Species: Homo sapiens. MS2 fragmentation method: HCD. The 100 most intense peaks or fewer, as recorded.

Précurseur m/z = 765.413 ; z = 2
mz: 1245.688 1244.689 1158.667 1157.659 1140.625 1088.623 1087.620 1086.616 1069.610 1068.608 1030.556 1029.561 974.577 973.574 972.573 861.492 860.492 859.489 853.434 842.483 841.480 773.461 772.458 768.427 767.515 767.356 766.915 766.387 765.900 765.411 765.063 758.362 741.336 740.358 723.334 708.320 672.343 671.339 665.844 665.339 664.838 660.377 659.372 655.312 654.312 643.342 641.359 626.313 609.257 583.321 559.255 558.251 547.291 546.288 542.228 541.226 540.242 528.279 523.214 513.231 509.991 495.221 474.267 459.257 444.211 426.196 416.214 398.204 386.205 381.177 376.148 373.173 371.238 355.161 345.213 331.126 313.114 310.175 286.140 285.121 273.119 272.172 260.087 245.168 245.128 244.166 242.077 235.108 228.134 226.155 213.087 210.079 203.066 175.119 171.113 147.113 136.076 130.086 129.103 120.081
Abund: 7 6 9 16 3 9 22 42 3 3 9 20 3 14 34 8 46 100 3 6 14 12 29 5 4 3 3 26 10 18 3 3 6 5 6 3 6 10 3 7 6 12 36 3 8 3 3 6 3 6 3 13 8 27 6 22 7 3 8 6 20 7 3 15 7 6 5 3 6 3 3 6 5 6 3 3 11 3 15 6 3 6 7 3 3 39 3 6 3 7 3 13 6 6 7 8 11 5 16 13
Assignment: LGDSANLSILSGGTPK [99%]
PTMs: none; Molecular formula: C65H112N18O24; Intensity explained: 75%; Cleavages seen: 13 of 15; Observed mass: 1528.811 Da
Annotation: 129.103 = y1-H2O+, 130.086 = y1-NH3+, 147.113 = y1+, 171.113 = b2+, 203.066 = int. DS, 226.155 = y2-H2O+, 228.134 = int. NL, 242.077 = int. GDS-H2O, 244.166 = y2+, 245.168 = y2+ isotope, 260.087 = int. GDS, 273.119 = int. SAN, 286.140 = b3+, 331.126 = int. GDSA, 345.213 = y3+, 355.161 = b4-H2O+, 373.173 = b4+, 386.205 = int. SANL, 416.214 = a5+, 426.196 = b5-H2O+, 444.211 = b5+, 459.257 = y5+, 528.279 = y6-H2O+, 540.242 = b6-H2O+, 541.226 = b6-NH3+, 542.228 = b6-NH3+ isotope, 546.288 = y6+, 547.291 = y6+ isotope, 558.251 = b6+, 559.255 = b6+ isotope, 641.359 = y7-H2O+, 643.342 = a7+, 654.312 = b7-NH3+, 655.312 = b7-NH3+ isotope, 659.372 = y7+, 660.377 = y7+ isotope, 671.339 = b7+, 672.343 = b7+ isotope, 740.358 = b8-H2O+, 741.336 = b8-NH3+, 758.362 = b8+, 765.411 = parent++, 772.458 = y8+, 773.461 = y8+ isotope, 841.480 = y9-H2O+, 842.483 = y9-H2O+ isotope, 853.434 = b9-H2O+, 859.489 = y9+, 860.492 = y9+ isotope, 861.492 = y9+ 2nd isotope, 972.573 = y10+, 973.574 = y10+ isotope, 974.577 = y10+ 2nd isotope, 1068.608 = y11-H2O+, 1069.610 = y11-H2O+ isotope, 1086.616 = y11+, 1087.620 = y11+ isotope, 1088.623 = y11+ 2nd isotope, 1140.625 = y12-NH3+, 1157.659 = y12+, 1158.667 = y12+ isotope, 1244.689 = y13+, 1245.688 = y13+ isotope